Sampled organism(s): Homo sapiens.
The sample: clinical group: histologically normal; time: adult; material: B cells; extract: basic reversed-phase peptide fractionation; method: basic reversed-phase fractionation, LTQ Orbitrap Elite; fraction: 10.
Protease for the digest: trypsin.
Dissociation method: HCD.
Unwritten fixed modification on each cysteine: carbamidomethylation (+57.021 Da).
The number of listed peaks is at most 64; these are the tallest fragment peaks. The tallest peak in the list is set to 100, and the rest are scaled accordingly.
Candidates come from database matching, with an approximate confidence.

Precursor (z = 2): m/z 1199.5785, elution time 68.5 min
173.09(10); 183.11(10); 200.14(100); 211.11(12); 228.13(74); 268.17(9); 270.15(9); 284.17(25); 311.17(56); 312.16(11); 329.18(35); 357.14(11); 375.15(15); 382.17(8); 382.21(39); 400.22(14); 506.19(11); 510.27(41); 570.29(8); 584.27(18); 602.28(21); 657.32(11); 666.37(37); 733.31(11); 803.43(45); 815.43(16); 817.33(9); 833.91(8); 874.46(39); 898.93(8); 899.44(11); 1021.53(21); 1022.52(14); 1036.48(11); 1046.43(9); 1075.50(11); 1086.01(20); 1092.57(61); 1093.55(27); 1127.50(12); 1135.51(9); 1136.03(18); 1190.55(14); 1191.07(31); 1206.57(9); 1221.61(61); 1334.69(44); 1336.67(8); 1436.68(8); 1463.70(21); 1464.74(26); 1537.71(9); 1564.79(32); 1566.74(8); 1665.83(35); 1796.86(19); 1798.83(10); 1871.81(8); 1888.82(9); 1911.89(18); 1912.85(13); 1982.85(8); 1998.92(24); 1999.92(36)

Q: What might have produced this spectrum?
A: NLTASDMTTELEAFAHRPEHK - very high

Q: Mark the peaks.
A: {"int(TA)": 173.09, "a2": 200.14, "b2-17": 211.11, "b2": 228.13, "y2": 284.17, "b3-18": 311.17, "b3-17": 312.16, "b3": 329.18, "int(TASD)": 375.15, "b4-18": 382.21, "b4": 400.22, "y4": 510.27, "b6-18": 584.27, "b6": 602.28, "y5": 666.37, "b7": 733.31, "y6": 803.43, "b8-17": 817.33, "y7": 874.46, "y15^2": 898.93, "y15^2 iso1": 899.44, "y8": 1021.53, "y19^2": 1086.01, "y9": 1092.57, "precursor-17^2": 1191.07, "y10": 1221.61, "y11": 1334.69, "y13": 1564.79, "y14": 1665.83, "y15": 1796.86, "y16": 1911.89, "y17": 1998.92, "y17 iso1": 1999.92}

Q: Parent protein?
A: Caspase-1 (CASP1, P29466), residues 205 to 225.

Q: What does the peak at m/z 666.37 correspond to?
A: The peak at m/z 666.37 is the ion y5, which here means the last 5 residues (RPEHK), charge 1+.

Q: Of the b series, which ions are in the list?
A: b2, b3, b4, b6 and b7.